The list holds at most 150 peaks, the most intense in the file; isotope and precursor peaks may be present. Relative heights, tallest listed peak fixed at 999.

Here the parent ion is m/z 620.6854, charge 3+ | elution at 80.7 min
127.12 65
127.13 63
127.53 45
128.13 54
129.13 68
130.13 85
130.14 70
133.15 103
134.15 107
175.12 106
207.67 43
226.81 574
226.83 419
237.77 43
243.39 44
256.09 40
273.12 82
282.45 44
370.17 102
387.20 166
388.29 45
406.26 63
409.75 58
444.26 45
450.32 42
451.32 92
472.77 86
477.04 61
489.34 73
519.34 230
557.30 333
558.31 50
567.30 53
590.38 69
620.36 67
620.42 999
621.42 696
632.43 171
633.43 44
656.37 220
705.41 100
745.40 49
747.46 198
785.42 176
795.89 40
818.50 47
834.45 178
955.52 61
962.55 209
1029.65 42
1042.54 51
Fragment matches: y1 = 175.12 | y3 = 387.20 | y5 = 557.30 | y6 = 656.37 | y7 = 785.42 | y9 = 955.52 | y10 = 1042.54 | b1 = 406.26 | b2 = 519.34 | b3 = 632.43 | b4 = 747.46 | b5 = 818.50 | b7 = 962.55 | y2-NH3 = 273.12 | y3-NH3 = 370.17 | tag reporter = 127.12 | tag reporter = 127.13 | tag reporter = 128.13 | tag reporter = 129.13 | tag reporter = 130.13 | tag reporter = 130.14 | tag reporter = 133.15 | tag reporter = 134.15 | y5 iso1 = 558.31 | b3 iso1 = 633.43
Interpretation: (tmtpro)-TLIDASGLEVGLPDR [secure]
Elemental formula: C75[13C]7H139N19[15N]2O27
Calculated monoisotopic mass: 1859.0325 Da
Share of listed intensity explained: 42%
Cleavages seen: 12 of 14
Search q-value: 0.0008
Observed mass: 1859.034 Da
Termini: one end was not made by the enzyme

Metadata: Cleavage enzyme: trypsin. Mass spectrometer used: Orbitrap Fusion Lumos.